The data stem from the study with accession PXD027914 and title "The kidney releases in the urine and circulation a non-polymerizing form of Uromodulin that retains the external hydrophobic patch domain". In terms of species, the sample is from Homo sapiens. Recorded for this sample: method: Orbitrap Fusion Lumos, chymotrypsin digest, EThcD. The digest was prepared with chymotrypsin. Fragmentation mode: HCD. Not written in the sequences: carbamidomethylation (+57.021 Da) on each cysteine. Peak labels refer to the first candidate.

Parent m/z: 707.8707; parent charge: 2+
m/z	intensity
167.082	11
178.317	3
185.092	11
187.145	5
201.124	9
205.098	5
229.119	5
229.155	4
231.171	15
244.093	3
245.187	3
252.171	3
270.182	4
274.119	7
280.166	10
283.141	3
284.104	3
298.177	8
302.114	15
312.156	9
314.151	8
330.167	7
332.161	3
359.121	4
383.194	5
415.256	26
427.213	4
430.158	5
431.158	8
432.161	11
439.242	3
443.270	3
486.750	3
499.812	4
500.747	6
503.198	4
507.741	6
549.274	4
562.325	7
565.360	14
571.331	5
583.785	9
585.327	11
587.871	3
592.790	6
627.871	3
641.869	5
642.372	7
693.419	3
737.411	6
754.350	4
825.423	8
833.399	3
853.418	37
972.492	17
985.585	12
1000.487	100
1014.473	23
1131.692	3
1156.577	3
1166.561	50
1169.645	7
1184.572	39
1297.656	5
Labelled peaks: {"167.08": "int. PS-18", "185.09": "int. PS", "201.12": "int. SI", "231.17": "y2", "244.09": "b3", "280.17": "int. PSI-18", "298.18": "int. PSI", "314.15": "int. FPS-18", "332.16": "int. FPS", "359.12": "b4", "415.26": "y4", "427.21": "b9^2", "430.16": "b5", "500.75": "b10^2", "549.27": "b11^2", "562.33": "y5", "583.79": "b12-18^2", "592.79": "b12^2", "754.35": "b8", "825.42": "a9", "853.42": "b9", "972.49": "a10", "985.59": "y9", "1000.49": "b10", "1156.58": "a12", "1166.56": "b12-18", "1184.57": "b12", "1297.66": "b13"}
Call: AGDDAPRAVFPSIV
Posterior probability: 0.99
Elemental formula: C63H99N17O20
Monoisotopic mass: 1413.7252 Da
Matched intensity: 66%
Backbone bonds with an ion: 9 of 13
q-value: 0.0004
Order not fixed by the main ion series: A1-D3, P6-A8